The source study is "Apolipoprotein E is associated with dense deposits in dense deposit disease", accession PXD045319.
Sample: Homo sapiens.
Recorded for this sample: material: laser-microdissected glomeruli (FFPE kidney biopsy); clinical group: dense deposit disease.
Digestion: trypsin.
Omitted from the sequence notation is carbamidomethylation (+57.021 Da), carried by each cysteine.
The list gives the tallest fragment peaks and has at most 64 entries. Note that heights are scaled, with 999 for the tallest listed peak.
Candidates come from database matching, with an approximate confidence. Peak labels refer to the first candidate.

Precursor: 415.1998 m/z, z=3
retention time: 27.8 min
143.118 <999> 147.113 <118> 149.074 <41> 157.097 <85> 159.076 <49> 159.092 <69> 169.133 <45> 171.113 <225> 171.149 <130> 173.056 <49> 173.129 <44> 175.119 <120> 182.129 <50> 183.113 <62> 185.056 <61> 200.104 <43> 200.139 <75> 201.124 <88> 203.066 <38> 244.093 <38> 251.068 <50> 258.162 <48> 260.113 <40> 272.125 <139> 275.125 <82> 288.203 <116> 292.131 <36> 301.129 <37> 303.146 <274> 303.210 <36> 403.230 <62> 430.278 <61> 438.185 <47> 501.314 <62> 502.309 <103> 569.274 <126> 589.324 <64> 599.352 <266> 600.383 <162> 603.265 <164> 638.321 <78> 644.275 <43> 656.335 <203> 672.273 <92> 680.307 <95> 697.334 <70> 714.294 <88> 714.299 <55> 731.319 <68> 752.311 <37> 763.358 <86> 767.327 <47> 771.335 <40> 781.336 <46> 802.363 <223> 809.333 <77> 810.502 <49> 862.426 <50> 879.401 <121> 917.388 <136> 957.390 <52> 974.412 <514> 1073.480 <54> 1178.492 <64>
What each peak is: a2 = 143.118, VG internal = 157.097, b2 = 171.113, GD internal = 173.056, AQ internal = 200.104, GDA internal = 244.093, VGD internal = 272.125, HH internal = 275.125, QY internal = 292.131, YH internal = 301.129, y2 = 303.146, y4 = 603.265, y5-NH3 = 714.299, y5 = 731.319, y6 = 802.363, y7 = 917.388, y8-NH3 = 957.390, y8 = 974.412, y9 = 1073.480
Top candidate: AVVGDAQYHHF
ID confidence: very strong
Other candidates: nothing close
Precursor mass error: -0.5 ppm; Cleavages seen: 7 of 10; Protein: Galectin-7 (LGALS7, P47929); Position in protein: 100-110; Species: Homo sapiens; Neutral mass: 1242.578 Da; Specificity: one end was not made by the enzyme; Order not shown by the fragments: A1-V2, Y8-H9, H10-F11